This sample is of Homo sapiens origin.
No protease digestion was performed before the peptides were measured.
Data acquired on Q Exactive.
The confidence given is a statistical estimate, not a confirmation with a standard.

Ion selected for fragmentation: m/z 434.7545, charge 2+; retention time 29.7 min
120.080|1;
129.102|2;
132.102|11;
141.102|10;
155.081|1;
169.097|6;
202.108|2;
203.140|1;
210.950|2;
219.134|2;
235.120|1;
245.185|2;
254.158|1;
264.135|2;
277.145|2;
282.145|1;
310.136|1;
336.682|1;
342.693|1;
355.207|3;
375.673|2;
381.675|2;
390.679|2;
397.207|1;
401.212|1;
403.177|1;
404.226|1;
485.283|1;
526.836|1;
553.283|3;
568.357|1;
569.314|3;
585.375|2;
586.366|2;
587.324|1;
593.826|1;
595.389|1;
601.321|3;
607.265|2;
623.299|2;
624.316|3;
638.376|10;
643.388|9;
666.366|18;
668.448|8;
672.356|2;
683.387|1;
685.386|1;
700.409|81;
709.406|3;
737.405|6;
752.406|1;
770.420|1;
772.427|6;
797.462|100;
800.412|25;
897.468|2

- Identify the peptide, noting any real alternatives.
  APGGGRGALL
Confidence in the match: confident, 99%
Close rivals: none in contention

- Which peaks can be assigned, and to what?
  y9 = 797.462 | y8 = 700.409 | y1 = 132.102 | a2 = 141.102 | y7 = 643.388 | b9 = 737.405 | b2 = 169.097 | b8 = 624.316 | a9 = 709.406 | b7 = 553.283 | y6 = 586.366 | b7²⁺ = 277.145 | y2 = 245.185 | int(PG) = 155.081 | y8-NH3 = 683.387

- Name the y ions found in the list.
  y1, y2, y6, y7, y8 and y9.

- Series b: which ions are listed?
  b2, b7, b8 and b9.